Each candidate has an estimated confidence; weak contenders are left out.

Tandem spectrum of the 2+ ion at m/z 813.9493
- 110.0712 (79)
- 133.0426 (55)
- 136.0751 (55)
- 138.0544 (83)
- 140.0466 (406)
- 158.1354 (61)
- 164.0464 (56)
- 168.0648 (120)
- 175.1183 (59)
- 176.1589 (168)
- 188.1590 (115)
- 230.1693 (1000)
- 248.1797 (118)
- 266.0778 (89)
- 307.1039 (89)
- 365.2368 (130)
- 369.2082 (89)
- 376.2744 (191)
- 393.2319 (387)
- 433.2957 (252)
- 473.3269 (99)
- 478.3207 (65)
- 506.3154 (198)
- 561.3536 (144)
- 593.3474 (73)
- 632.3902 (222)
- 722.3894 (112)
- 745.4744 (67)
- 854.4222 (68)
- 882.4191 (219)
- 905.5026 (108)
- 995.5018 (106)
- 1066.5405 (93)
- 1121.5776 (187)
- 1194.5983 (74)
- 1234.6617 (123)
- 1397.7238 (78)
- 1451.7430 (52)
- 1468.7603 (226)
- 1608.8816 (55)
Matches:
* (tmt)-YISEC(cam)IAQGK(tmt) - 0.99
Molecular formula: C66[13C]8H121N15[15N]2O21S; Theoretical neutral mass: 1625.8853 Da; Matched intensity: 66%; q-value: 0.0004; Protein: phosphatidylinositol 3-kinase (NEMVEDRAFT_v1g242402, A7S2J3); Organism: Nematostella vectensis; Neutral mass: 1625.884 Da; Residues the ladder does not order: none
Annotated peaks:
mz,ion
376.2744,y1
433.2957,y2
561.3536,y3
632.3902,y4
745.4744,y5
905.5026,y6
1121.5776,y8
1234.6617,y9
393.2319,b1
506.3154,b2
593.3474,b3
722.3894,b4
882.4191,b5
995.5018,b6
1066.5405,b7
1194.5983,b8
365.2368,a1
478.3207,a2
854.4222,a5
133.0426,imm. C(cam)
136.0751,imm. Y
230.1693,intact tag

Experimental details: Sample: Nematostella vectensis. The sample: material: decellularized mesoglea (extracellular matrix). The digestion used trypsin. Tandem mass spectra were obtained on Q Exactive.